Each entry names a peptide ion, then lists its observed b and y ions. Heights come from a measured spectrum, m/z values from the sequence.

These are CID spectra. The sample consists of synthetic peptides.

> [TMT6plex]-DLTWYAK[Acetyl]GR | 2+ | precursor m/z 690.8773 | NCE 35
232.140=5 "y2", 345.197=76 "b1", 402.246=8 "y3", 411.716=2 "y6 2+", 458.281=33 "b2", 462.240=2 "y7 2+", 473.283=23 "y4", 518.782=1 "y8 2+"
559.329=44 "b3", 575.311=3 "b7 2+", 603.821=5 "b8 2+", 636.346=45 "y5", 745.408=43 "b4", 822.426=71 "y6", 908.472=57 "b5", 923.473=90 "y7"
979.509=52 "b6", 1036.557=100 "y8", 1149.614=35 "b7", 1206.636=20 "b8"

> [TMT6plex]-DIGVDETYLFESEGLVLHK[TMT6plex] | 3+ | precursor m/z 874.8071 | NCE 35
257.171=7 "y2 2+", 313.713=7 "y3 2+", 345.197=15 "b1", 363.247=7 "y4 2+", 376.276=65 "y1", 419.789=3 "y5 2+", 448.300=8 "y6 2+", 458.281=9 "b2"
512.821=7 "y7 2+", 513.335=100 "y2", 515.303=12 "b3", 556.337=11 "y8 2+", 614.371=27 "b4", 620.859=6 "y9 2+", 626.419=99 "y3", 694.393=11 "y10 2+"
725.487=69 "y4", 729.398=35 "b5", 750.935=12 "y11 2+", 832.466=14 "y12 2+", 838.571=22 "y5", 858.441=28 "b6", 882.990=2 "y13 2+", 895.593=43 "y6"
947.512=19 "y14 2+", 959.488=42 "b7", 1005.025=7 "y15 2+", 1024.635=17 "y7", 1054.559=3 "y16 2+", 1083.070=12 "y17 2+", 1111.667=33 "y8", 1122.552=66 "b8"
1124.073=49 "b18 2+", 1139.612=12 "y18 2+", 1235.636=88 "b9", 1240.710=16 "y9", 1382.704=31 "b10", 1387.778=12 "y10", 1500.862=3 "y11", 1511.747=19 "b11"
1598.779=3 "b12", 1727.821=5 "b13", 1784.843=4 "b14", 1897.927=4 "b15", 1996.995=2 "b16"

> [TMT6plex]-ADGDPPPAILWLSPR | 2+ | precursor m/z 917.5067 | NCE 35
301.207=1 "b1", 416.234=9 "b2", 473.256=2 "b3", 588.283=83 "b4", 771.451=1 "y6", 1052.625=1 "y9", 1149.678=1 "y10", 1246.731=100 "y11"
1418.779=3 "y13"

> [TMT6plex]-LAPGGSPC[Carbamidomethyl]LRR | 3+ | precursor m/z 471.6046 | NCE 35
175.119=28 "y1", 222.656=3 "y3 2+", 302.671=2 "y4 2+", 331.220=3 "y2", 343.254=41 "b1", 351.197=55 "y5 2+", 394.713=8 "y6 2+", 414.291=73 "b2"
423.224=6 "y7 2+", 444.304=7 "y3", 451.735=10 "y8 2+", 500.261=27 "y9 2+", 511.344=2 "b3", 535.780=26 "y10 2+", 568.366=18 "b4", 604.335=6 "y4"
619.847=100 "b10 2+", 625.387=44 "b5", 701.388=8 "y5", 712.419=48 "b6", 969.503=2 "b8", 1082.587=2 "b9"

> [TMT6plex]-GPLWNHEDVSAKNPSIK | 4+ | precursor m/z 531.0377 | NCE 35
260.197=2 "y2", 279.666=2 "y5 2+", 287.192=2 "b1", 343.713=3 "y6 2+", 347.229=2 "y3", 379.232=4 "y7 2+", 422.748=7 "y8 2+", 442.233=9 "y12 3+"
444.282=14 "y4", 467.758=10 "b6 2+", 472.282=49 "y9 2+", 480.248=6 "y13 3+", 497.328=20 "b3", 521.942=17 "b12 3+", 542.274=2 "y14 3+", 558.325=16 "y5"
559.956=10 "b13 3+", 589.793=100 "b8 2+", 592.307=3 "b14 3+", 594.317=11 "y11 2+", 612.320=2 "y16 3+", 621.318=10 "b15 3+", 639.327=14 "b9 2+", 659.013=11 "b16 3+"
662.846=19 "y12 2+", 682.843=8 "b10 2+", 683.408=12 "b4", 686.420=6 "y6", 718.362=12 "b11 2+", 719.868=9 "y13 2+", 757.457=3 "y7", 782.409=8 "b12 2+"
797.451=10 "b5", 812.908=1 "y14 2+", 839.431=4 "b13 2+", 844.489=3 "y8", 887.957=2 "b14 2+", 931.473=2 "b15 2+"

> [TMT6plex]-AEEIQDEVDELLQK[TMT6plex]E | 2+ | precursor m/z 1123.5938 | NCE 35
430.250=16 "b2", 505.318=18 "y2", 552.311=2 "y7 2+", 559.292=27 "b3", 633.377=15 "y3", 672.377=19 "b4", 723.880=11 "y10 2+", 746.461=23 "y4"
787.909=8 "y11 2+", 800.435=18 "b5", 844.451=7 "y12 2+", 859.545=20 "y5", 908.973=13 "y13 2+", 915.462=59 "b6", 973.494=9 "y14 2+", 988.588=83 "y6"
1044.505=37 "b7", 1050.067=100 "b14 2+", 1103.615=55 "y7", 1143.573=10 "b8", 1202.683=20 "y8", 1258.600=40 "b9", 1331.726=36 "y9", 1387.643=23 "b10"
1446.753=20 "y10", 1500.727=12 "b11", 1574.811=10 "y11", 1613.811=12 "b12", 1687.895=4 "y12", 1741.869=12 "b13", 1816.938=3 "y13", 1945.980=5 "y14"

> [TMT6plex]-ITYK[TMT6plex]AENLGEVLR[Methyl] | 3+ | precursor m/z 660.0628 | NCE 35
189.135=3 "y1", 343.254=10 "b1", 401.287=11 "y3", 444.302=4 "b2", 482.815=12 "b4 2+", 518.334=6 "b5 2+", 530.330=2 "y4", 582.855=31 "b6 2+"
587.351=9 "y5", 607.365=4 "b3", 639.877=29 "b7 2+", 686.411=4 "y10 2+", 696.419=17 "b8 2+", 700.435=6 "y6", 724.929=17 "b9 2+", 767.943=8 "y11 2+"
789.451=100 "b10 2+", 814.478=15 "y7", 818.467=56 "y12 2+", 838.985=62 "b11 2+", 895.527=30 "b12 2+", 943.521=5 "y8", 1014.558=7 "y9"

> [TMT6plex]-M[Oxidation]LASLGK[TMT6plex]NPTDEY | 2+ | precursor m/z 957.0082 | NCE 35
377.206=2 "b1", 426.151=4 "y3", 490.290=2 "b2", 561.327=4 "b3", 588.365=4 "b7 2+", 624.251=9 "y5", 645.386=14 "b8 2+", 648.359=5 "b4"
693.913=1 "b9 2+", 712.367=6 "y11 2+", 738.294=4 "y6", 744.436=5 "b10 2+", 761.443=7 "b5", 801.950=100 "b11 2+", 818.464=2 "b6", 866.471=30 "b12 2+"
1095.552=4 "y7", 1152.573=20 "y8", 1175.722=5 "b7", 1265.657=6 "y9", 1289.765=5 "b8", 1352.690=10 "y10", 1423.727=6 "y11", 1536.811=5 "y12"

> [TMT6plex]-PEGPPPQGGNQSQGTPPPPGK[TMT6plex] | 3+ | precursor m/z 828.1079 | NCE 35
265.679=2 "y3 2+", 314.205=18 "y4 2+", 362.731=12 "y5 2+", 376.276=4 "y1", 411.258=100 "y6 2+", 433.297=10 "y2", 456.266=16 "b2", 461.782=3 "y7 2+"
513.287=11 "b3", 530.350=17 "y3", 554.322=3 "y9 2+", 597.838=3 "y10 2+", 610.340=5 "b4", 627.403=84 "y4", 661.867=2 "y11 2+", 707.393=3 "b5"
718.888=2 "y12 2+", 724.456=46 "y5", 747.399=2 "y13 2+", 775.910=5 "y14 2+", 804.445=5 "b6", 821.508=16 "y6", 922.556=3 "y7", 932.504=22 "b7"
979.577=8 "y8", 985.518=2 "y18 2+", 989.525=7 "b8", 1014.029=5 "y19 2+", 1046.547=6 "b9", 1160.590=7 "b10", 1288.648=9 "b11", 1375.680=5 "b12"
1503.739=5 "b13", 1560.760=1 "b14", 1661.808=37 "b15"

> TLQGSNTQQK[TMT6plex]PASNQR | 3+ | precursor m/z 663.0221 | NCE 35
215.139=3 "b2", 336.675=2 "y6 2+", 343.198=3 "b3", 400.219=1 "b4", 417.220=3 "y3", 487.251=1 "b5", 504.252=5 "y4", 515.304=21 "y7 2+"
575.290=3 "y5", 579.333=23 "y8 2+", 601.294=3 "b6", 643.362=12 "y9 2+", 672.342=80 "y6", 693.886=8 "y10 2+", 702.342=1 "b7", 706.888=2 "b11 2+"
742.407=6 "b12 2+", 750.908=14 "y11 2+", 785.923=5 "b13 2+", 794.424=16 "y12 2+", 822.934=100 "y13 2+", 830.400=2 "b8", 842.944=2 "b14 2+", 886.964=98 "y14 2+"
906.974=3 "b15 2+", 958.459=3 "b9"

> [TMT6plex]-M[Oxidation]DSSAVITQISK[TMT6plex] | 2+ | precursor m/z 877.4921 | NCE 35
376.276=50 "y1", 463.308=50 "y2", 492.233=50 "b2", 576.392=50 "y3", 704.450=50 "y4", 737.334=50 "b5", 805.498=100 "y5", 836.402=100 "b6"
918.582=75 "y6", 949.486=75 "b7", 1088.688=25 "y8", 1262.752=100 "y10", 1291.677=25 "b10", 1378.708=25 "b11"

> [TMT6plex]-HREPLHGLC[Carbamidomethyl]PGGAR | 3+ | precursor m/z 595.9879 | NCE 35
175.119=10 "y1", 229.130=3 "y5 2+", 246.156=2 "y2", 262.169=7 "b2 2+", 303.178=2 "y3", 326.690=20 "b3 2+", 360.199=5 "y4", 365.687=1 "y7 2+"
367.229=13 "b1", 375.216=9 "b4 2+", 431.758=18 "b5 2+", 457.252=47 "y5", 462.727=27 "y9 2+", 500.288=69 "b6 2+", 519.269=7 "y10 2+", 523.330=22 "b2"
528.799=52 "b7 2+", 567.795=31 "y11 2+", 585.341=44 "b8 2+", 617.282=39 "y6", 632.317=2 "y12 2+", 652.373=16 "b3", 665.356=38 "b9 2+", 710.367=18 "y13 2+"
713.882=4 "b10 2+", 730.366=25 "y7", 742.393=23 "b11 2+", 749.426=5 "b4", 770.904=32 "b12 2+", 787.388=100 "y8", 806.422=66 "b13 2+", 862.510=17 "b5"
924.447=19 "y9", 999.569=3 "b6", 1037.531=3 "y10", 1134.584=20 "y11", 1169.674=2 "b8", 1263.626=2 "y12"

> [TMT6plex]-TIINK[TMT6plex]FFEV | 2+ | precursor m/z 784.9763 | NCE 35
331.218=7 "b1", 444.302=9 "b2", 514.847=19 "b5 2+", 557.386=9 "b3", 588.381=30 "b6 2+", 661.915=38 "b7 2+", 671.429=10 "b4", 726.437=100 "b8 2+"
898.524=5 "y5", 1012.567=13 "y6", 1028.687=2 "b5", 1125.651=14 "y7", 1175.755=1 "b6", 1238.735=9 "y8"